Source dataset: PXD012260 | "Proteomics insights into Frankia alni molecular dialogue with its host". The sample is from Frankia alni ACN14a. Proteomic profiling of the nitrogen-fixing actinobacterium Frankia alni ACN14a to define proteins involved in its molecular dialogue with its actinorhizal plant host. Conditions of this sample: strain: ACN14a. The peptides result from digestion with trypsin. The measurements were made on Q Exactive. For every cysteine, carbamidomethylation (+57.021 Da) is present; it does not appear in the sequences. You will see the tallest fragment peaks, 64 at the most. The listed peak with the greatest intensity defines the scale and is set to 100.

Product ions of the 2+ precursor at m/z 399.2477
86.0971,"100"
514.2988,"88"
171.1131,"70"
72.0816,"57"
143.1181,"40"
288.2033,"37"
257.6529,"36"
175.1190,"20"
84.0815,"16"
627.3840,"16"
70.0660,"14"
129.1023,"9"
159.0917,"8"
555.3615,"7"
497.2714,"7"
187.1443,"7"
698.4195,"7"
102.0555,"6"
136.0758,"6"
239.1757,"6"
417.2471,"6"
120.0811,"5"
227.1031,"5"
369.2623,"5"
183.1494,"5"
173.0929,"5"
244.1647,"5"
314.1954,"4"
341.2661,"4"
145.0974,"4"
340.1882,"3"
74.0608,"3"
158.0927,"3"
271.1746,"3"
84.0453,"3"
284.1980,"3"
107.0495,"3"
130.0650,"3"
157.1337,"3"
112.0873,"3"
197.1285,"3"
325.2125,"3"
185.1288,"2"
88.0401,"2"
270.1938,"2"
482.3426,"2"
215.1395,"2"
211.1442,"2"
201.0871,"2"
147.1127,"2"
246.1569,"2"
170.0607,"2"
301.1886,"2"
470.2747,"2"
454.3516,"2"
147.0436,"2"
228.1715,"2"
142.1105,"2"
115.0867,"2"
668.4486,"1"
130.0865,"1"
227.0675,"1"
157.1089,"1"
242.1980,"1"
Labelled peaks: 175.1190 is y1, 288.2033 is y2, 417.2471 is y3, 514.2988 is y4, 257.6529 is y4²⁺, 627.3840 is y5, 314.1954 is y5²⁺, 698.4195 is y6, 171.1131 is b2, 284.1980 is b3, 157.1089 is y1-H2O, 158.0927 is y1-NH3, 270.1938 is y2-H2O, 271.1746 is y2-NH3, 497.2714 is y4-NH3, 143.1181 is a2, 157.1337 is internal AL-CO, 183.1494 is internal LP-CO, 185.1288 is internal AL, 211.1442 is internal LP, 227.1031 is internal PE, 340.1882 is internal LPE, 70.0660 is immonium P, 72.0816 is immonium V, 84.0453 is immonium E-H2O, 86.0971 is immonium L/I, 102.0555 is immonium E, 112.0873 is immonium R-NH3
Possible sequences: {"VALPELR": "99%"}
Elemental formula: C36H64N10O10 | Share of listed intensity explained: 81% | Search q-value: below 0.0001 | Protein match: Orc1-like AAA ATPase domain-containing protein (FRAAL6317, Q0RC87) | Residues: 430-436 | Organism: Frankia alni | Neutral mass: 796.481 Da | Order not fixed by the main ion series: none